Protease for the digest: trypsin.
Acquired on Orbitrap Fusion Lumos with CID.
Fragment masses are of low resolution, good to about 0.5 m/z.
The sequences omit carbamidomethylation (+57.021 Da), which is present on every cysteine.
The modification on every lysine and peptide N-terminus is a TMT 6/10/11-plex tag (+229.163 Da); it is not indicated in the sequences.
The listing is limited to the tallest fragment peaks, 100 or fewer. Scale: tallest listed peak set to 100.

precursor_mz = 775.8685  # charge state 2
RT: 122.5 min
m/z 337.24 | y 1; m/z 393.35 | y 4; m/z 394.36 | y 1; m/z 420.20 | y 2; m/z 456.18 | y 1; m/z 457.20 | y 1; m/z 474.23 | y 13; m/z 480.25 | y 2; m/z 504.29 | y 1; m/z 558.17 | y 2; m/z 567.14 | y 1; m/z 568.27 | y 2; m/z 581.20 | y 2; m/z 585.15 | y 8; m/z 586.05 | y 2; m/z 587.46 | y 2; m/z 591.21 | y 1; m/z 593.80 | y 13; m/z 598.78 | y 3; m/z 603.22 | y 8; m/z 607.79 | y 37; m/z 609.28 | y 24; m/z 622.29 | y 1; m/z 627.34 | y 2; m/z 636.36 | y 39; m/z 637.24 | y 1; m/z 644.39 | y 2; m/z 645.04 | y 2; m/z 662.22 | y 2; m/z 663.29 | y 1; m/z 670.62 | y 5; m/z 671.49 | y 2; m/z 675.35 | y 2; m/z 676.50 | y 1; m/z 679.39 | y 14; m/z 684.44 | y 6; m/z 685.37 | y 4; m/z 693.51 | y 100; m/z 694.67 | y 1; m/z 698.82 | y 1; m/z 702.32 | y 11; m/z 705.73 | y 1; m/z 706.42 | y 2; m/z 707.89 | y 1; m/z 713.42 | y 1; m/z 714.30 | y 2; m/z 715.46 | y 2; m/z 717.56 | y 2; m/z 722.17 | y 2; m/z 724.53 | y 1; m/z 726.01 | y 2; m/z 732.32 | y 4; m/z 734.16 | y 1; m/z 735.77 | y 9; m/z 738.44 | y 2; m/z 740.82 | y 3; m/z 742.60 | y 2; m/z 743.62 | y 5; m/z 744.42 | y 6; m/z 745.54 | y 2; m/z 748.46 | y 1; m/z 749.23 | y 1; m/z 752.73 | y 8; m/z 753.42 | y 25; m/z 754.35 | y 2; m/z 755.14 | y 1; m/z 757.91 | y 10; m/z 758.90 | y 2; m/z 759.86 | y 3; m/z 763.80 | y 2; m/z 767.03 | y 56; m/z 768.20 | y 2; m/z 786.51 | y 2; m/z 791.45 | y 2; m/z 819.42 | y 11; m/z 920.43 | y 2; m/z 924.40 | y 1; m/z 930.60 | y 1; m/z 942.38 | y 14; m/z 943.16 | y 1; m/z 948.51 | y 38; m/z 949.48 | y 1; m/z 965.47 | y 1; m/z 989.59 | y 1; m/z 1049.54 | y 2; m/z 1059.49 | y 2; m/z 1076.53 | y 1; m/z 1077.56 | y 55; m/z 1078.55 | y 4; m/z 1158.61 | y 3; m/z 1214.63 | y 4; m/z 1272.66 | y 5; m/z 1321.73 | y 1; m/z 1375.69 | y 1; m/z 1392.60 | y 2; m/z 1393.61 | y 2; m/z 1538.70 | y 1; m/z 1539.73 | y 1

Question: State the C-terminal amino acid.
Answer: Phenylalanine, symbol F.

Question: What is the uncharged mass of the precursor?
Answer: 1549.722 Da, found by subtracting 1.00728 from the m/z and multiplying the difference by 2.

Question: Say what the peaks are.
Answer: 474.23 -> y4, 603.22 -> y5 +E, 732.32 -> y6 +E, 942.38 -> y8 +PL, 1158.61 -> y10 +SE, 393.35 -> b1 +Y, 609.28 -> b3 +SE, 706.42 -> b4 +P, 819.42 -> b5 +L, 948.51 -> b6 +E, 1077.56 -> b7 +E, 1214.63 -> b8 +H, 607.79 -> b8²⁺, 636.36 -> b9²⁺ +G, 693.51 -> b10²⁺ +N, 585.15 -> y5-H2O, 581.20 -> a3, 767.03 -> parent-H2O²⁺, 394.36 -> b1+i, 586.05 -> y5-H2O+i, 949.48 -> b6+i, 1078.55 -> b7+i

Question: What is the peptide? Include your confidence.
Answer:
* YSEPLEEHGNF (99%)

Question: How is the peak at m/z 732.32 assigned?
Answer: The ion observed at m/z 732.32 is y6. It represents the last 6 residues (EEHGNF), charge 1+.

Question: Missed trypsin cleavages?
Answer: No.